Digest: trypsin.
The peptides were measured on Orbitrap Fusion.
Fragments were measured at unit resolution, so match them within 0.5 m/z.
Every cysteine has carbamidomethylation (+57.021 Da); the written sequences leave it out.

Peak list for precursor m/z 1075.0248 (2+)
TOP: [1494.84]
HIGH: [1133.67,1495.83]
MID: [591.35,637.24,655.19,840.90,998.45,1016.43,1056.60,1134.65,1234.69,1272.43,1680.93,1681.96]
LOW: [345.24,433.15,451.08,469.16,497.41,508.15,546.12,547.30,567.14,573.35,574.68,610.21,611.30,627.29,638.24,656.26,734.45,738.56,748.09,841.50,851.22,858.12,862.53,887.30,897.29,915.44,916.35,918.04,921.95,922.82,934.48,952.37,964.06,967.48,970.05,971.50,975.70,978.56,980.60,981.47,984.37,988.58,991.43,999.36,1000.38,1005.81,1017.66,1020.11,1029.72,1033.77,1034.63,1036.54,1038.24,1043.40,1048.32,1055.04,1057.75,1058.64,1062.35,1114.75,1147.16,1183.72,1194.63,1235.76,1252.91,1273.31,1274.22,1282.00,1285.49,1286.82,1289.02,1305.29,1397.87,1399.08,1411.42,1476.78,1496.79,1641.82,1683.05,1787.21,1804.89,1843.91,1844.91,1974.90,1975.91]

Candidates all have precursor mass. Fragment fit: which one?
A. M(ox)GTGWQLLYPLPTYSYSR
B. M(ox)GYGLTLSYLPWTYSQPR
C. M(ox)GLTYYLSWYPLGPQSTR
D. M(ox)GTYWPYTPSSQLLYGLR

Best fit: D
The number of matched b and y ions is 4 for A, 8 for B, 4 for C and 22 for D.

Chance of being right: 0.99
Ion assignments: 627.29 -> a5, 637.24 -> b5-H2O, 638.24 -> b5-H2O M+1, 655.19 -> b5, 656.26 -> b5 M+1, 748.09 -> y13 2+, 840.90 -> y14 2+, 887.30 -> a7, 897.29 -> b7-H2O, 915.44 -> b7, 916.35 -> b7 M+1, 964.06 -> y16-H2O 2+, 988.58 -> a8, 998.45 -> b8-H2O, 999.36 -> b8-H2O M+1, 1016.43 -> b8, 1036.54 -> y9, 1133.67 -> y10, 1134.65 -> y10 M+1, 1234.69 -> y11, 1235.76 -> y11 M+1, 1397.87 -> y12, 1476.78 -> y13-H2O, 1494.84 -> y13, 1495.83 -> y13 M+1, 1680.93 -> y14, 1681.96 -> y14 M+1, 1804.89 -> b15